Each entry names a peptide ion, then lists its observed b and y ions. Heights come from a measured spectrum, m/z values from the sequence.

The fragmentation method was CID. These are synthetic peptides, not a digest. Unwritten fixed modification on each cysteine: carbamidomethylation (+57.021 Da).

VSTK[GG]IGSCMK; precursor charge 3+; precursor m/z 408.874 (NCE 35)
147.11(2) (y1)
187.11(10) (b2)
219.60(1) (y3(2+))
263.11(4) (y4(2+))
265.65(17) (b4(2+))
278.15(2) (y2)
288.16(2) (b3)
291.62(28) (y5(2+))
322.19(42) (b5(2+))
348.16(17) (y6(2+))
350.70(21) (b6(2+))
394.22(12) (b7(2+))
438.18(6) (y3)
469.23(7) (y7(2+))
474.23(3) (b8(2+))
519.76(37) (y8(2+))
525.22(24) (y4)
530.29(24) (b4)
539.75(2) (b9(2+))
563.27(30) (y9(2+))
582.24(100) (y5)
643.38(13) (b5)
695.32(14) (y6)
700.40(1) (b6)

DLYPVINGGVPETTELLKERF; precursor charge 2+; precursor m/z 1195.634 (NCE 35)
451.23(3) (y3)
489.23(1) (b4)
579.32(6) (y4)
588.30(2) (b5)
681.87(2) (y11(2+))
692.41(4) (y5)
701.39(3) (b6)
788.42(1) (y14(2+))
805.49(6) (y6)
815.43(2) (b7)
845.44(3) (y15(2+))
901.99(4) (y16(2+))
929.47(2) (b9)
934.54(3) (y7)
1000.05(30) (y18(2+))
1028.54(6) (b10)
1035.58(3) (y8)
1081.58(18) (y19(2+))
1113.09(5) (b20(2+))
1136.63(8) (y9)
1138.12(11) (y20(2+))
1265.67(2) (y10)
1362.73(100) (y11)
1461.79(5) (y12)
1518.82(6) (y13)
1575.84(15) (y14)
1689.88(18) (y15)
1802.96(5) (y16)
1999.09(3) (y18)

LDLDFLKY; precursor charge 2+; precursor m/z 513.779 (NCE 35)
182.08(75) (y1)
229.12(36) (b2)
285.67(4) (y4(2+))
310.18(36) (y2)
342.20(15) (b3)
343.18(4) (y5(2+))
399.72(18) (y6(2+))
423.26(69) (y3)
457.23(38) (b4)
570.33(27) (y4)
604.30(18) (b5)
685.36(49) (y5)
717.38(60) (b6)
798.44(91) (y6)
845.48(100) (b7)
913.47(22) (y7)

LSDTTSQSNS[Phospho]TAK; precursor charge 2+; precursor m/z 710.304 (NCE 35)
218.15(2) (y2)
316.15(7) (b3)
319.20(7) (y3)
417.20(23) (b4)
451.68(5) (y8(2+))
486.20(13) (y4)
502.21(18) (y9(2+))
518.25(21) (b5)
552.73(10) (y10(2+))
600.24(23) (y5)
605.28(17) (b6)
610.25(14) (y11(2+))
653.76(23) (y12(2+))
687.27(100) (y6)
733.34(13) (b7)
815.33(7) (y7)
820.37(7) (b8)
902.36(96) (y8)
934.41(11) (b9)
1003.41(43) (y9)
1104.46(22) (y10)
1202.46(2) (b11)
1219.48(15) (y11)
1273.49(4) (b12)
1306.52(2) (y12)